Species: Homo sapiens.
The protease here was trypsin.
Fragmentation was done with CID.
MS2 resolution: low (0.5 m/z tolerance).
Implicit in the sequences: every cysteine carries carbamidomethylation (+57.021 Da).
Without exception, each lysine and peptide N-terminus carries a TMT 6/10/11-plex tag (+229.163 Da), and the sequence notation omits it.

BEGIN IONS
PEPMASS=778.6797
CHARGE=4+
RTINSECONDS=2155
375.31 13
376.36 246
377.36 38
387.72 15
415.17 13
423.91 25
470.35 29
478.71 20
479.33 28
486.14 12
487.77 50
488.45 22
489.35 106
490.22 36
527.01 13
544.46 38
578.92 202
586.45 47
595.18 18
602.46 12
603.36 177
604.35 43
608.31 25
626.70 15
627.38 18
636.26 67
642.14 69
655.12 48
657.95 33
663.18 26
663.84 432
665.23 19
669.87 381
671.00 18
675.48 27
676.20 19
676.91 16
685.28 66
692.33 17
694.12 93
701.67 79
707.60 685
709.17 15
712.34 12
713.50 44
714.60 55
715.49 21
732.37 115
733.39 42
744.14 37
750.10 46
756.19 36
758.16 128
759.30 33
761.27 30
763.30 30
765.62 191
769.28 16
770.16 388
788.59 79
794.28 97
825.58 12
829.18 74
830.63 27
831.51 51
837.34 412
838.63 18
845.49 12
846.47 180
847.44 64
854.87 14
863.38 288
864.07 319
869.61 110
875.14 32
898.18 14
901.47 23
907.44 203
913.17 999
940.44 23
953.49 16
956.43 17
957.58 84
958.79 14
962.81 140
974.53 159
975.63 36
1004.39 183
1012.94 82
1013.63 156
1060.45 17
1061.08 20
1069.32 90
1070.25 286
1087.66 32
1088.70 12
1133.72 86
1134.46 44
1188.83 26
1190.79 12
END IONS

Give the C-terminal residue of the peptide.
Lysine, written K.

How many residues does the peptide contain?
Residues: 24.

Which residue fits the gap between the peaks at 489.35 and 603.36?
A difference of 114.01 is observed; it matches asparagine (N), residue mass 114.04.

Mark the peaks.
y1 376.36
y2 489.35
y3 603.36
y4 732.37
y5 846.47
y6 974.53
y6^2 487.77
y7 1087.66
y10^2 694.12
b4 675.48
b8^2 578.92
b12^2 758.16
b14^2 863.38
b16^2 962.81
b17^2 1012.94
b19^2 1133.72
y6-17 957.58
y1 isotope 377.36
y2 isotope 490.22
y3 isotope 604.35
y4 isotope 733.39
y5 isotope 847.44
y6 isotope 975.63
y7 isotope 1088.70

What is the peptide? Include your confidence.
ETSQVILRPSSSPNPTTIQNENLK
Probability: 0.99

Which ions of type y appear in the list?
y1, y2, y3, y4, y5, y6, y7 and y10.

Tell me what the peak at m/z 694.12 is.
The identity of the m/z 694.12 peak is y10^2: the last 10 residues (PTTIQNENLK), charge 2+.